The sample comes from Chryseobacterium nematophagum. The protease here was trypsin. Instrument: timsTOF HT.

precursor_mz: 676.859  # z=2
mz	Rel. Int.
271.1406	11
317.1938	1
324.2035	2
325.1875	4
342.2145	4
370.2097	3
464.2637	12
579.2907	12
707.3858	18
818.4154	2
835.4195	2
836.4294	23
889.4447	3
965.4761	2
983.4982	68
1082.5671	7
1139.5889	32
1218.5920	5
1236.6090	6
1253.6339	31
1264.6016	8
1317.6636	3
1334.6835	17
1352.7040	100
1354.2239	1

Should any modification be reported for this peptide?
None to report.

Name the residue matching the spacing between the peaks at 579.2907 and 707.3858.
Gap 128.0951: lysine (K), residue mass 128.0950.

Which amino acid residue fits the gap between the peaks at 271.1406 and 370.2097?
The separation is 99.0691, consistent with valine (V) at residue mass 99.0684.

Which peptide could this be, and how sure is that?
1) VNGVFEKDFAAR, 0.99

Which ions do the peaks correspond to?
317.1938 -> y3 +AAR | 464.2637 -> y4 +F | 579.2907 -> y5 +D | 707.3858 -> y6 +K | 836.4294 -> y7 +E | 983.4982 -> y8 +F | 1082.5671 -> y9 +V | 1139.5889 -> y10 +G | 1253.6339 -> y11 +N | 271.1406 -> b3 +VNG | 370.2097 -> b4 +V | 889.4447 -> b8 | 818.4154 -> y7-H2O | 1236.6090 -> y11-NH3 | 342.2145 -> a4 | 1352.7040 -> precursor